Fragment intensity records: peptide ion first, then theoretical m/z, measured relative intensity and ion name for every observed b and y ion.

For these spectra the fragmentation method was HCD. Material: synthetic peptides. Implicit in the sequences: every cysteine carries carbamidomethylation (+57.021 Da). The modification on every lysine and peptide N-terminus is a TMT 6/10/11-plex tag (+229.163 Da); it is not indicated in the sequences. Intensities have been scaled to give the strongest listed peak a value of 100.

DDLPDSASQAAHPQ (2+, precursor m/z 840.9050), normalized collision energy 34
147.076/15 y1+
244.129/98 y2+
381.188/22 y3+
452.225/2 y4+
460.224/100 b2+
523.262/4 y5+
573.308/89 b3+
670.361/5 b4+
719.344/19 b12++
738.353/2 y7+
767.870/3 b13++
785.388/57 b5+
872.420/21 b6+
896.422/3 y9+
943.457/32 b7+
1030.489/23 b8+
1108.502/3 y11+
1158.548/25 b9+
1229.585/39 b10+
1300.622/54 b11+
1437.681/4 b12+

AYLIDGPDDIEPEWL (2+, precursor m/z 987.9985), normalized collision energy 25
132.102/1 y1+
301.207/1 b1+
318.181/41 y2+
447.224/2 y3+
464.271/3 b2+
544.277/85 y4+
577.355/9 b3+
673.319/8 y5+
690.439/22 b4+
805.466/40 b5+
862.487/7 b6+
959.540/2 b7+
1074.567/6 b8+
1189.594/21 b9+
1302.678/26 b10+
1431.720/100 b11+
1657.816/12 b13+

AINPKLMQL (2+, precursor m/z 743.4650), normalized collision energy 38
260.160/7 y2+
301.207/100 b1+
414.291/67 b2+
491.826/79 b5++
528.334/93 b3+
548.368/99 b6++
613.888/81 b7++
625.387/5 b4+
677.918/66 b8++
861.543/7 y5+
958.596/76 y6+
982.645/5 b5+
1072.639/35 y7+
1185.723/19 y8+

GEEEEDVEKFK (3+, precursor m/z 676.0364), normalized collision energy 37
287.192/9 b1+
376.276/32 y1+
416.234/18 b2+
440.805/36 y3++
505.326/16 y4++
523.344/29 y2+
545.277/18 b3+
554.860/100 y5++
612.374/13 y6++
674.319/15 b4+
676.895/10 y7++
741.416/10 y8++
752.383/16 b9++
803.362/10 b5+
805.938/9 y9++
825.917/8 b10++
870.459/4 y10++
880.602/6 y3+
918.389/53 b6+
1009.645/5 y4+
1017.457/7 b7+
1108.713/2 y5+
1146.500/11 b8+
1223.740/1 y6+
1352.783/1 y7+

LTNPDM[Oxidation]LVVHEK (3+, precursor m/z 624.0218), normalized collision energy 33
321.692/92 y3++
343.254/8 b1+
371.226/42 y4++
376.276/53 y1+
420.761/14 y5++
444.302/6 b2+
477.303/8 y6++
505.318/81 y2+
550.820/14 y7++
558.345/58 b3+
642.377/100 y3+
656.860/6 y9++
683.374/6 b10++
741.446/58 y4+
747.895/3 b11++
770.425/31 b5+
840.514/11 y5+
917.460/22 b6+
953.598/6 y6+
1030.544/11 b7+
1129.612/8 b8+
1228.681/6 b9+

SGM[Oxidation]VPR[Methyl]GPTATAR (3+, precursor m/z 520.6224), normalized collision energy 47
175.119/100 y1+
246.156/17 y2+
308.674/5 y6++
317.202/14 b1+
347.204/8 y3+
374.224/50 b2+
418.241/19 y4+
470.770/19 y9++
519.289/20 y5+
520.304/20 y10++
521.259/26 b3+
616.341/41 y6+
620.328/10 b4+
673.363/79 y7+

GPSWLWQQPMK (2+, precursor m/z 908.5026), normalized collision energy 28
287.192/18 b1+
376.276/39 y1+
384.244/1 b2+
471.276/11 b3+
507.316/3 y2+
604.369/100 y3+
657.356/27 b4+
732.428/22 y4+
765.410/9 y10++
770.440/39 b5+
860.486/19 y5+
956.519/20 b6+
1046.565/24 y6+
1084.578/19 b7+
1159.650/9 y7+
1212.636/31 b8+
1345.729/3 y8+
1440.730/4 b10+
1529.814/2 y10+